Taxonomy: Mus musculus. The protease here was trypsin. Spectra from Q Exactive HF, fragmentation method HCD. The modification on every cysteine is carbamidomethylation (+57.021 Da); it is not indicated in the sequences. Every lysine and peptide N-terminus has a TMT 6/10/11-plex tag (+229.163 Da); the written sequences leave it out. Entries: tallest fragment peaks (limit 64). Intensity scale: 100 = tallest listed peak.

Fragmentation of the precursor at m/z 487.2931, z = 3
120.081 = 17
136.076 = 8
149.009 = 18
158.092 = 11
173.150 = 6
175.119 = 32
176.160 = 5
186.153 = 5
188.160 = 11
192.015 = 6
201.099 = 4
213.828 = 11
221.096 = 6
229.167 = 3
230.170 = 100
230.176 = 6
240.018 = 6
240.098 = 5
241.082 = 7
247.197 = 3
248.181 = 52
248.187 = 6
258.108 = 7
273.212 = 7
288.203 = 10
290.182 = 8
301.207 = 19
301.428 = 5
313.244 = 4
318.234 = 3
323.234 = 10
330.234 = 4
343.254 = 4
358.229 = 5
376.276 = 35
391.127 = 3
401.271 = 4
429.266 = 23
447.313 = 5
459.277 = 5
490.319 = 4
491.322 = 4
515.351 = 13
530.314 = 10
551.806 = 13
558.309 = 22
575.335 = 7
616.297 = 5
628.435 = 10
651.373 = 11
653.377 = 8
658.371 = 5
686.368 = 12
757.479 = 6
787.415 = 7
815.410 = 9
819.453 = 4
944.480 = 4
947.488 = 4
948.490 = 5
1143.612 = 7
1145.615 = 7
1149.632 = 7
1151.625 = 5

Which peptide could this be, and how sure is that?
1. AQEQELRK | 0.98

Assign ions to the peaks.
cleaved tag = 230.170 | a1 = 273.212 | b1 = 301.207 | y3++ = 323.234 | y1 = 376.276 | a2 = 401.271 | b2 = 429.266 | y2-NH3 = 515.351 | a3 = 530.314 | b3 = 558.309 | y3-NH3 = 628.435 | a4 = 658.371 | b4 = 686.368 | y4-NH3 = 757.479 | a5 = 787.415 | b5 = 815.410

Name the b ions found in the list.
b1, b2, b3, b4 and b5.